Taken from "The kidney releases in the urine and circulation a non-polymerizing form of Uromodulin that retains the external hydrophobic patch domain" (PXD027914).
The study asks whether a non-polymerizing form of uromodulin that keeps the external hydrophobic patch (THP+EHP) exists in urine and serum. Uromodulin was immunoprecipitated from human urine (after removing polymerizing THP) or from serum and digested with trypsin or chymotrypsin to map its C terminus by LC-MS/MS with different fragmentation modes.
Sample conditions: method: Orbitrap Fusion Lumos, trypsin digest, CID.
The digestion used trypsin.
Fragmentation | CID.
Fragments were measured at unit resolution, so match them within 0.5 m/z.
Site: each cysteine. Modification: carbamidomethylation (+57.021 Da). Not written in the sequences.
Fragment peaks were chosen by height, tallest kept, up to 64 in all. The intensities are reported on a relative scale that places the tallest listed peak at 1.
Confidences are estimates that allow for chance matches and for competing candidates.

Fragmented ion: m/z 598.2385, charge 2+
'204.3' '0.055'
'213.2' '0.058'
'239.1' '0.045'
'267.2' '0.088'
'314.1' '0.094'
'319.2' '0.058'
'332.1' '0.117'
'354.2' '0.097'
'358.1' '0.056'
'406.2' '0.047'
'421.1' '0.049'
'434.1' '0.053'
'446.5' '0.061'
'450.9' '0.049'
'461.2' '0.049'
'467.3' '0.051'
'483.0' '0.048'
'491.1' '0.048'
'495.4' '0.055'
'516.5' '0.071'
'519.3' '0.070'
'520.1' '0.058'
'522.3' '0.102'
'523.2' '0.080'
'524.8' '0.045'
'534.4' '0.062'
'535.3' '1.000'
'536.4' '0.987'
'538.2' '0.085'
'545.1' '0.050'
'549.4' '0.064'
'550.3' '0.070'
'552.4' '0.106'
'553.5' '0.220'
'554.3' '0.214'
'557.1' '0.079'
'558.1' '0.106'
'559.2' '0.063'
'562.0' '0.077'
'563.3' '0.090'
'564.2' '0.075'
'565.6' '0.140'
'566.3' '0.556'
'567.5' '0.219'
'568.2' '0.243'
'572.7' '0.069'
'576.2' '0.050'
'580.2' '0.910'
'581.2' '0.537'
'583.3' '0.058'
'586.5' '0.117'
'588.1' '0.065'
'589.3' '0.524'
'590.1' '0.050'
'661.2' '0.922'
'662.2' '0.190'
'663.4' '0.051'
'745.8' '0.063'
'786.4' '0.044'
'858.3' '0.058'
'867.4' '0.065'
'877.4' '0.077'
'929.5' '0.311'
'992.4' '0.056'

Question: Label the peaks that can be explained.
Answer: 204.3: y2 +GK; 319.2: y3 +D; 434.1: y4 +D; 858.3: y7 +TCY; 929.5: y8 +A; 267.2: b2 +HE; 877.4: b7; 992.4: b8 +D; 421.1: b4-H2O; 239.1: a2; 589.3: prec-H2O 2+

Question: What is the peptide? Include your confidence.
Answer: HEATCYDDGK [confident, 98%]